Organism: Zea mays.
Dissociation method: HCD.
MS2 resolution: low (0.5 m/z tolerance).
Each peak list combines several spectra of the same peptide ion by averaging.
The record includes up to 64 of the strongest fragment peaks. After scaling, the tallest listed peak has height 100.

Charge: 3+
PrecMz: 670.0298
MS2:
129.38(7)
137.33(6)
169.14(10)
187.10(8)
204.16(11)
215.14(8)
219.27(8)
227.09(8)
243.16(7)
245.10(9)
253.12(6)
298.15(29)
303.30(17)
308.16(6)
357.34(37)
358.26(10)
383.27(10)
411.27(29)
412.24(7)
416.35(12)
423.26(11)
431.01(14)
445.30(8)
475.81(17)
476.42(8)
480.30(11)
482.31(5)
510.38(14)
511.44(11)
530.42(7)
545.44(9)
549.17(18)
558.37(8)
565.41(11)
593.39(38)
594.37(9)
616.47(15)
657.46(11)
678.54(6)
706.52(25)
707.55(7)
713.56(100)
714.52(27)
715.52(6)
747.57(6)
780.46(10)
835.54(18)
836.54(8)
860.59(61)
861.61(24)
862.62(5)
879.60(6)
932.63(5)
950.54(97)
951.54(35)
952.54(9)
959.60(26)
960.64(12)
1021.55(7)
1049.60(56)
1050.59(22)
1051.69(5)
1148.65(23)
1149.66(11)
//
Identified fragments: 204.16: y2+, 303.30: y3+, 308.16: b3+, 357.34: y7++, 416.35: y4+, 423.26: b4+, 431.01: y8++, 475.81: b9++, 480.30: b5+, 545.44: y5+, 565.41: a6+, 593.39: b6+, 594.37: b6+ isotope, 616.47: y6+, 678.54: a7+, 706.52: b7+, 707.55: b7+ isotope, 713.56: y7+, 714.52: y7+ isotope, 835.54: b8+, 836.54: b8+ isotope, 860.59: y8+, 861.61: y8+ isotope, 932.63: b9-H2O+, 950.54: b9+, 951.54: b9+ isotope, 959.60: y9+, 960.64: y9+ isotope, 1049.60: b10+, 1050.59: b10+ isotope, 1148.65: b11+, 1149.66: b11+ isotope
Match: AVHDGILEDVVFPAEIVGK, probability 0.99
Modified residues: none; Elemental formula: C92H146N22O28; Bond coverage: 15 of 18